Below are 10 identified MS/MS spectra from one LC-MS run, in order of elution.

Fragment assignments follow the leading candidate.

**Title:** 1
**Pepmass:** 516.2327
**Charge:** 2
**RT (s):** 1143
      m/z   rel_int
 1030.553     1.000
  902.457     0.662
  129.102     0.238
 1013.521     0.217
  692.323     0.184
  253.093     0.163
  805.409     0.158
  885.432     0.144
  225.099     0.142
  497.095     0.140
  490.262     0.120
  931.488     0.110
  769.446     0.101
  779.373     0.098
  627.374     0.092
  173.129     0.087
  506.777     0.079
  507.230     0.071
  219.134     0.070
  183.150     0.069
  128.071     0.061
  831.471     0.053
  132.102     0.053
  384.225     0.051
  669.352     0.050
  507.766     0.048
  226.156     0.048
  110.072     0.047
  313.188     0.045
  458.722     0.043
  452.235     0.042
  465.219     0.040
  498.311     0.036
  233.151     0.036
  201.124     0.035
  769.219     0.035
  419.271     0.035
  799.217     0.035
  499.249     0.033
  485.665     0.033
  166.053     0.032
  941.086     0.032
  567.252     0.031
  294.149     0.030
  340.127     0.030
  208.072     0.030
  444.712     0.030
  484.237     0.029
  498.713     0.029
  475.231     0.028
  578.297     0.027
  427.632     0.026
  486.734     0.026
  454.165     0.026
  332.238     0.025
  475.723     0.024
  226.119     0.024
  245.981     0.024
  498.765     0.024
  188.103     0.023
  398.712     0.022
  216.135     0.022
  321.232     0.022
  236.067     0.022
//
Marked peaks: 166.053 is y_1 +M[+15.9949]; 294.149 is y_2 +K; 465.219 is y_4 +GN; 578.297 is y_5 +I; 779.373 is y_7 +SN; 458.722 is y_8^2 +H; 253.093 is b_2 +DH; 340.127 is b_3 +S; 454.165 is b_4 +N; 567.252 is b_5 +I; 225.099 is a_2; 484.237 is parent-CH4SO^2; 507.230 is parent-H2O^2; 110.072 is imm H
Top hit: DHSNIGNKM[+15.9949] 0.90
Molecular formula: C40H66N14O16S
Residues whose order the peaks leave open: G6-N7

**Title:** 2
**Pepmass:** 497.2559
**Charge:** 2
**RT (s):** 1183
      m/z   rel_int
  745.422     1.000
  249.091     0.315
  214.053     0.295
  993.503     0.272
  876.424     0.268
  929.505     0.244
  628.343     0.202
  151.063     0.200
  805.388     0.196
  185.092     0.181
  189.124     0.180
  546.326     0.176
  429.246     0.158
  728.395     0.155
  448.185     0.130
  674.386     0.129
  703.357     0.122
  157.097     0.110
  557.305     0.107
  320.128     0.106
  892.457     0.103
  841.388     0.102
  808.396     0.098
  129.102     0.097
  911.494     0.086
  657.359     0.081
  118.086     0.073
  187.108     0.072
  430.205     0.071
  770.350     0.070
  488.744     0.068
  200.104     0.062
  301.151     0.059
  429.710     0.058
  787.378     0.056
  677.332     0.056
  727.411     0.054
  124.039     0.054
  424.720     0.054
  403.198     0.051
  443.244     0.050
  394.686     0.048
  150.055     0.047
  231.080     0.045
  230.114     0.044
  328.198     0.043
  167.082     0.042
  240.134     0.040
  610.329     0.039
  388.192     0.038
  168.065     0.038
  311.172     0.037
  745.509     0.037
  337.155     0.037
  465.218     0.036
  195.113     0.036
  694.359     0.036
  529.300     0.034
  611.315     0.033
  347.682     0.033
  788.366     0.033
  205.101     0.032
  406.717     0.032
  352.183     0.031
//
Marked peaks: 118.086 is y_1 +V; 189.124 is y_2 +A; 546.326 is y_5 +KTQ; 674.386 is y_6 +Q; 745.422 is y_7 +A; 892.457 is y_8 +M[+15.9949]; 249.091 is b_2 +TM[+15.9949]; 320.128 is b_3 +A; 448.185 is b_4 +Q; 677.332 is b_6 +KT; 805.388 is b_7 +Q; 403.198 is b_7^2; 876.424 is b_8 +A; 529.300 is y_5-NH3; 657.359 is y_6-NH3; 727.411 is y_7-H2O; 728.395 is y_7-NH3; 185.092 is b_2-CH4SO; 231.080 is b_2-H2O; 787.378 is b_7-H2O; 788.366 is b_7-NH3; 394.686 is b_7-NH3^2; 429.710 is b_8-H2O^2; 430.205 is b_8-NH3^2; 488.744 is parent-NH3^2; 993.503 is parent; 200.104 is internal-AQ; 230.114 is internal-TQ; 301.151 is internal-TQA; 328.198 is internal-AQK; 429.246 is internal-AQKT
Top hit: TM[+15.9949]AQKTQAV 0.99
Molecular formula: C40H72N12O15S
Residues whose order the peaks leave open: K5-T6

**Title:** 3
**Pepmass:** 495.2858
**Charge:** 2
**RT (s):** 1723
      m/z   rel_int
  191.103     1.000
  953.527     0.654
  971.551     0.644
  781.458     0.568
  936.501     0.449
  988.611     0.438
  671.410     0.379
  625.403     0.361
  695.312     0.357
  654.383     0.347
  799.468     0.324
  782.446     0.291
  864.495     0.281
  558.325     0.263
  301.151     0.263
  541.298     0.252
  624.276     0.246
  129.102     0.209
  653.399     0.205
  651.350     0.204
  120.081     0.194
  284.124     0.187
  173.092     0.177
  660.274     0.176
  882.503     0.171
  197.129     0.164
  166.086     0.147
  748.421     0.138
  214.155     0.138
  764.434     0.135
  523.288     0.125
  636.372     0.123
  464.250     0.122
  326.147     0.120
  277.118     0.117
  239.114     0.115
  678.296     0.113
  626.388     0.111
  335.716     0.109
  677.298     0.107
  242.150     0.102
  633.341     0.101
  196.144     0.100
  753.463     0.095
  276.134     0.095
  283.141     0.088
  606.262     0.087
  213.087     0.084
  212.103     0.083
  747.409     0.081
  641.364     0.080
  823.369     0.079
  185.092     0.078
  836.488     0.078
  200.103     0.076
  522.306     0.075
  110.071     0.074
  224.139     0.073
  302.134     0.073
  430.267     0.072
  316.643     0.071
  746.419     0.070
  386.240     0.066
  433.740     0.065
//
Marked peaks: 191.103 is y_2 +TA; 748.421 is y_7; 242.150 is b_2 +QL; 558.325 is b_5 +KST; 671.410 is b_6 +I; 799.468 is b_7 +Q; 173.092 is y_2-H2O; 301.151 is y_3-H2O; 302.134 is y_3-NH3; 224.139 is b_2-H2O; 541.298 is b_5-NH3; 653.399 is b_6-H2O; 654.383 is b_6-NH3; 781.458 is b_7-H2O; 782.446 is b_7-NH3; 882.503 is b_8-H2O; 214.155 is a_2; 430.267 is internal-LKST
Top hit: QLKSTIQTA 0.99
Molecular formula: C42H76N12O15
Residues whose order the peaks leave open: Q1-L2, K3-T5, T8-A9

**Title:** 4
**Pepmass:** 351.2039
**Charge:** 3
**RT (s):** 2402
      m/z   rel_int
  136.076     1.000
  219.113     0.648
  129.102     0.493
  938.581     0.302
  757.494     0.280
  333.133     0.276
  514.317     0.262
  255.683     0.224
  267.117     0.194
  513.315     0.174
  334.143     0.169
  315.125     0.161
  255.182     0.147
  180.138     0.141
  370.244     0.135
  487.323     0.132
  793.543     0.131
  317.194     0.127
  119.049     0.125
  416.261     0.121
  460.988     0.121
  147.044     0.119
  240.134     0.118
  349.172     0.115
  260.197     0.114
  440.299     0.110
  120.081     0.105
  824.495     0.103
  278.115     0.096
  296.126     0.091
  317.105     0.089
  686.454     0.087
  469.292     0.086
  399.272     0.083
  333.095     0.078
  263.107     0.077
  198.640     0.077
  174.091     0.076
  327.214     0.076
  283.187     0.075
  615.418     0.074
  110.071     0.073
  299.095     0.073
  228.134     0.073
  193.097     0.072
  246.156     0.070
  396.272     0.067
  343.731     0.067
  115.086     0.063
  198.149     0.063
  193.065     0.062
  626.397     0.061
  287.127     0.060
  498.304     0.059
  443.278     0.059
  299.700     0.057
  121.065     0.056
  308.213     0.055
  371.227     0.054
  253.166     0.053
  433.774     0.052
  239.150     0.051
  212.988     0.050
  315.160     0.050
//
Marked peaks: 260.197 is y_2 +KL; 487.323 is y_4 +VQ; 615.418 is y_5 +K; 308.213 is y_5^2; 686.454 is y_6 +A; 343.731 is y_6^2; 757.494 is y_7 +A; 370.244 is y_3-H2O; 371.227 is y_3-NH3; 299.700 is y_5-NH3^2; 267.117 is a_2; 136.076 is imm Y
Top hit: YMAAKVQKL 0.99
Molecular formula: C48H82N12O12S
Residues whose order the peaks leave open: Y1-M2, V6-Q7, K8-L9

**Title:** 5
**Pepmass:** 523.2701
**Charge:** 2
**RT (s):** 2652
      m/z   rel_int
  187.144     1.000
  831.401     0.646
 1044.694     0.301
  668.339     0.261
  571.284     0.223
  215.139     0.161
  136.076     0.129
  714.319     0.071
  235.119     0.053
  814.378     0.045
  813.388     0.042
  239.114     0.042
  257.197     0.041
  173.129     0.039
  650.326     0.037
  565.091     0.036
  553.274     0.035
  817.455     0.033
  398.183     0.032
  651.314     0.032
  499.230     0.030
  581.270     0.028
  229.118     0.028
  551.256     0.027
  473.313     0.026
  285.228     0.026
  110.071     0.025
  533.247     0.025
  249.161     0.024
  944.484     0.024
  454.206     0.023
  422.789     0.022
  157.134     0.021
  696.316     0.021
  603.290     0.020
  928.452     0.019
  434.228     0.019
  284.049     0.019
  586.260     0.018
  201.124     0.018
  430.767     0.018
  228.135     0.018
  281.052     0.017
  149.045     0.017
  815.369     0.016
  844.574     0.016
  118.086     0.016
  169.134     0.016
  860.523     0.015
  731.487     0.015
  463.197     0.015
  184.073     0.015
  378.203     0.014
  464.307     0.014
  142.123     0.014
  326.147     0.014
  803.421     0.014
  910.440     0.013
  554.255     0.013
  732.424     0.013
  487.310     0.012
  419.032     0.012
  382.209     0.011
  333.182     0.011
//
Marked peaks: 118.086 is y_1 +V; 333.182 is y_3 +SQ; 434.228 is y_4 +T; 571.284 is y_5 +H; 668.339 is y_6 +P; 831.401 is y_7 +Y; 944.484 is y_8 +L; 215.139 is b_2 +TL; 378.203 is b_3 +Y; 928.452 is b_8; 228.135 is y_2-H2O; 229.118 is y_2-NH3; 553.274 is y_5-H2O; 554.255 is y_5-NH3; 650.326 is y_6-H2O; 651.314 is y_6-NH3; 813.388 is y_7-H2O; 814.378 is y_7-NH3; 910.440 is b_8-H2O; 187.144 is a_2; 235.119 is internal-PH; 239.114 is internal-HT; 326.147 is internal-HTS; 398.183 is internal-YPH; 454.206 is internal-HTSQ; 499.230 is internal-YPHT; 551.256 is internal-PHTSQ; 110.071 is imm H; 136.076 is imm Y
Top hit: TLYPHTSQV 0.99
Molecular formula: C47H72N12O15
Residues whose order the peaks leave open: S7-Q8

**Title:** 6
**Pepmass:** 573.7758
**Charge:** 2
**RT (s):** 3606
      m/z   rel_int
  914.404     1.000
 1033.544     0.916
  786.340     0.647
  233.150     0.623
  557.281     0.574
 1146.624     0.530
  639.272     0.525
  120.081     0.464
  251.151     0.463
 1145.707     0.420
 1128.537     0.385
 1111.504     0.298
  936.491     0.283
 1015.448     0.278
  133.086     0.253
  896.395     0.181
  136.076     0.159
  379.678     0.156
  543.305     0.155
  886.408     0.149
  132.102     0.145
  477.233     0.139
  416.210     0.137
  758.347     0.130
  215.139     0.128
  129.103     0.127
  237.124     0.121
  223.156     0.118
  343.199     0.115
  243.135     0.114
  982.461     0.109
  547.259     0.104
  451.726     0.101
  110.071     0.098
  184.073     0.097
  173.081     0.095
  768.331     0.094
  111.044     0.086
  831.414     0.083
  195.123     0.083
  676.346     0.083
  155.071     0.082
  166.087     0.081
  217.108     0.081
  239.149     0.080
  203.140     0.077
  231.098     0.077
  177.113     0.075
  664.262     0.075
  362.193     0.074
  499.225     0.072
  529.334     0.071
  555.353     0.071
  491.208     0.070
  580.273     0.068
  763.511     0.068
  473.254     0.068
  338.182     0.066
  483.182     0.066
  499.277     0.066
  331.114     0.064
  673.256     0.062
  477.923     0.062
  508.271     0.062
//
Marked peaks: 132.102 is y_1 +L; 233.150 is y_2 +T; 508.271 is y_4 +FQ; 896.395 is y_8; 251.151 is b_2 +LH; 338.182 is b_3 +S; 639.272 is b_6 +GED; 786.340 is b_7 +F; 914.404 is b_8 +Q; 1015.448 is b_9 +T; 215.139 is y_2-H2O; 343.199 is y_3-H2O; 768.331 is b_7-H2O; 499.225 is b_9-H2O^2; 223.156 is a_2; 758.347 is a_7; 886.408 is a_8; 110.071 is imm H; 120.081 is imm F
Top hit: LHSGEDFQTL 0.99
Molecular formula: C50H75N13O18
Residues whose order the peaks leave open: L1-H2, G4-D6

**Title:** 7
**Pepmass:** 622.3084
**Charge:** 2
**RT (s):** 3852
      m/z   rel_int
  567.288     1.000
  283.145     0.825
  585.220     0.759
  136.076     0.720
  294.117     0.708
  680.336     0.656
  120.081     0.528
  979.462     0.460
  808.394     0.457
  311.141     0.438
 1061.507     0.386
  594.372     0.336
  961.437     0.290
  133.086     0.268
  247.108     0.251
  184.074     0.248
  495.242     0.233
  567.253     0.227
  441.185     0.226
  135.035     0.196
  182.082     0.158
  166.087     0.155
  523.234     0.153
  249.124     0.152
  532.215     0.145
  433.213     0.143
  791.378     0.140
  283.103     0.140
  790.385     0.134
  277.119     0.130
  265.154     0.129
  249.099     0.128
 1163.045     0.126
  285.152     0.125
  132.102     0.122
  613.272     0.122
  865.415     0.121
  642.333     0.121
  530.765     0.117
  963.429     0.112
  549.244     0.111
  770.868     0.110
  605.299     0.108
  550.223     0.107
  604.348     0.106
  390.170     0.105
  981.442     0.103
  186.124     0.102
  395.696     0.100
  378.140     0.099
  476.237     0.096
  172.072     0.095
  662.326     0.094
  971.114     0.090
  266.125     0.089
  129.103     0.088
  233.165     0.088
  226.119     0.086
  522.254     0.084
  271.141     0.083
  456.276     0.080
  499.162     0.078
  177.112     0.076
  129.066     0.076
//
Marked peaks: 166.087 is y_1 +F; 265.154 is y_2 +V; 266.125 is b_2 +QH; 567.253 is b_5 +ETA; 680.336 is b_6 +L; 808.394 is b_7 +Q; 865.415 is b_8 +G; 433.213 is b_8^2; 979.462 is b_9 +N; 249.099 is b_2-NH3; 378.140 is b_3-NH3; 549.244 is b_5-H2O; 550.223 is b_5-NH3; 662.326 is b_6-H2O; 790.385 is b_7-H2O; 395.696 is b_7-H2O^2; 1061.507 is b_10-NH3; 530.765 is b_10-H2O^2; 271.141 is internal-GNV; 120.081 is imm F
Top hit: QHETALQGNVF 0.99
Molecular formula: C54H82N16O18
Residues whose order the peaks leave open: Q1-H2, E3-A5

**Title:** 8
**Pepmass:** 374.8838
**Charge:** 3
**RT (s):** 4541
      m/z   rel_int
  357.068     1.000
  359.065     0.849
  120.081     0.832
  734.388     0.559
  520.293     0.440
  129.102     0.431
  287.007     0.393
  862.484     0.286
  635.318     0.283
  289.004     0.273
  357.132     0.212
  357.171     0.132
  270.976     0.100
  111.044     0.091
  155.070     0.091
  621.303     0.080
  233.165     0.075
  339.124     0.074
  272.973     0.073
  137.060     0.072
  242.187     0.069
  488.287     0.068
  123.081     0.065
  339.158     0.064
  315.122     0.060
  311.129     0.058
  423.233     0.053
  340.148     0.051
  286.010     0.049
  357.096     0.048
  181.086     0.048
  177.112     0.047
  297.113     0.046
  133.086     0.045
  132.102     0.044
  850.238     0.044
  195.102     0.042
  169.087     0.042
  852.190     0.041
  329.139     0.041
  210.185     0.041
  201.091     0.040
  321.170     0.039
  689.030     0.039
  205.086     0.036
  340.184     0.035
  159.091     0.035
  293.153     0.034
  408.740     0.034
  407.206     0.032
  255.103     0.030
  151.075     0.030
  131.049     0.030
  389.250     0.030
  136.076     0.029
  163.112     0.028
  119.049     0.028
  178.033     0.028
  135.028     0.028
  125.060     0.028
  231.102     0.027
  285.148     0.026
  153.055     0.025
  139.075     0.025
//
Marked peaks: 132.102 is y_1 +I; 520.293 is y_4 +MRT; 635.318 is y_5 +D; 862.484 is y_7 +KV; 488.287 is y_8^2 +I; 389.250 is b_3 +FIK; 734.388 is b_6 +VDM; 423.233 is y_7-NH3^2; 233.165 is a_2; 120.081 is imm F
Top hit: FIKVDMRTI 0.99
Molecular formula: C51H87N13O13S
Residues whose order the peaks leave open: R7-T8

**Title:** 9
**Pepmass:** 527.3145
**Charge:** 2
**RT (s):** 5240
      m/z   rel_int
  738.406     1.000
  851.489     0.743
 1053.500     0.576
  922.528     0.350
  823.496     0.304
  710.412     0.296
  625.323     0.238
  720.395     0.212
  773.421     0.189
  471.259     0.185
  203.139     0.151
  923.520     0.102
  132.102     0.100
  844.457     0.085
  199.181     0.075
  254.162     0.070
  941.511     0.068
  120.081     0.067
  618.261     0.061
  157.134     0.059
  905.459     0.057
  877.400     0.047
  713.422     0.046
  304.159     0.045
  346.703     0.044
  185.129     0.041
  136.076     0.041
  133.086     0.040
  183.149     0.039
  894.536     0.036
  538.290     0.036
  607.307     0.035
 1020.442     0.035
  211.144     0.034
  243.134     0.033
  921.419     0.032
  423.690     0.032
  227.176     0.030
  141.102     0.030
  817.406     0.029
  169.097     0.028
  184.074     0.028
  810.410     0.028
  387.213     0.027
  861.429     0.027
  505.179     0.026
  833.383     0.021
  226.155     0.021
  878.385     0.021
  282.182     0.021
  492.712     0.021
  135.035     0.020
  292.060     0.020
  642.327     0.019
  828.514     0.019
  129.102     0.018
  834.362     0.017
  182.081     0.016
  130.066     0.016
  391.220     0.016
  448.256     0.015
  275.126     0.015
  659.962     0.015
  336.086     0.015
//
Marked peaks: 132.102 is y_1 +I; 203.139 is y_2 +A; 254.162 is b_2 +RP; 391.220 is b_3 +H; 538.290 is b_4 +F; 625.323 is b_5 +S; 738.406 is b_6 +I; 851.489 is b_7 +I; 922.528 is b_8 +A; 185.129 is y_2-H2O; 607.307 is b_5-H2O; 304.159 is b_5-H2O^2; 720.395 is b_6-H2O; 710.412 is a_6; 823.496 is a_7; 894.536 is a_8; 199.181 is internal-II-CO; 227.176 is internal-II; 120.081 is imm F
Top hit: RPHFSIIAI 0.99
Molecular formula: C50H80N14O11
Residues whose order the peaks leave open: R1-P2
Another precursor seems to contribute: LPAPKWTEL (2+), giving 211.144 is b_2; 282.182 is b_3; 773.421 is y_6; 844.457 is y_7; 941.511 is y_8

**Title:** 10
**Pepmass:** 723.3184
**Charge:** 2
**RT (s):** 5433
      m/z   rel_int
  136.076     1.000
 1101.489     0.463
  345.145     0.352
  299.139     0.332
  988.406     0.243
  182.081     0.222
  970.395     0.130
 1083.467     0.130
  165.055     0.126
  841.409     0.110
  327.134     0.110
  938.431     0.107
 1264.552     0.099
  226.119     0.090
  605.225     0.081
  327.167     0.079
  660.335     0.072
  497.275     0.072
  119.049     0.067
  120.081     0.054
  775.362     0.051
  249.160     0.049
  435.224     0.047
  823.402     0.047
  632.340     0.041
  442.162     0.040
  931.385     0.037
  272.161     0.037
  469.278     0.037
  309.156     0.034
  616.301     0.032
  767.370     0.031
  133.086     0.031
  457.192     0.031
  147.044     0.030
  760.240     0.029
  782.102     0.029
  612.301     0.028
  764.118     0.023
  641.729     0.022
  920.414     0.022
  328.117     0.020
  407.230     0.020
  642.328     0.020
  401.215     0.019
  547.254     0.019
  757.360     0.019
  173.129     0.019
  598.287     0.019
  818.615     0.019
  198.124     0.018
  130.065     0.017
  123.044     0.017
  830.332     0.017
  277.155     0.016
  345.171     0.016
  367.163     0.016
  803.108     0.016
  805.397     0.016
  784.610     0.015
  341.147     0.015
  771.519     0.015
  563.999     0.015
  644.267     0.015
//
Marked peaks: 182.081 is y_1 +Y; 345.145 is y_2 +Y; 616.301 is y_5 +TGL; 841.409 is y_7 +PQ; 327.134 is b_2 +YY; 605.225 is b_4 +YD; 830.332 is b_6 +PQ; 931.385 is b_7 +T; 988.406 is b_8 +G; 1101.489 is b_9 +L; 1264.552 is b_10 +Y; 598.287 is y_5-H2O; 823.402 is y_7-H2O; 938.431 is y_8-H2O; 970.395 is b_8-H2O; 299.139 is a_2; 198.124 is internal-PQ-CO; 226.119 is internal-PQ; 249.160 is internal-LY-CO; 272.161 is internal-TGL; 277.155 is internal-LY; 309.156 is internal-PQT-H2O; 327.167 is internal-PQT; 341.147 is internal-DPQ; 435.224 is internal-TGLY; 442.162 is internal-YYD; 497.275 is internal-PQTGL; 660.335 is internal-PQTGLY; 136.076 is imm Y
Top hit: YYYDPQTGLYY 0.99
Molecular formula: C71H88N12O21
Residues whose order the peaks leave open: Y3-D4, P5-Q6

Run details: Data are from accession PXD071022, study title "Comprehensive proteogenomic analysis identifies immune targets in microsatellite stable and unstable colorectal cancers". Derived from Homo sapiens. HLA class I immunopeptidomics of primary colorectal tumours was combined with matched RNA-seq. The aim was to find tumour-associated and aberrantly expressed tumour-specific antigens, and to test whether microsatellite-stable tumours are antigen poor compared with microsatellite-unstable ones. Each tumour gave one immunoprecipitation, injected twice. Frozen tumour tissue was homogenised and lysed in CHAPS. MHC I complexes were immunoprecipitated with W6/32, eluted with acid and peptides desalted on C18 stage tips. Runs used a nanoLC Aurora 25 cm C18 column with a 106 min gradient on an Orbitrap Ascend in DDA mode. Sample conditions: material: primary tumor tissue (colon); clinical group: colorectal adenocarcinoma; extract: HLA class I peptides (W6/32 immunoprecipitation). A protease was not used on the sample before the peptides were measured. The mass spectrometer was Orbitrap Ascend.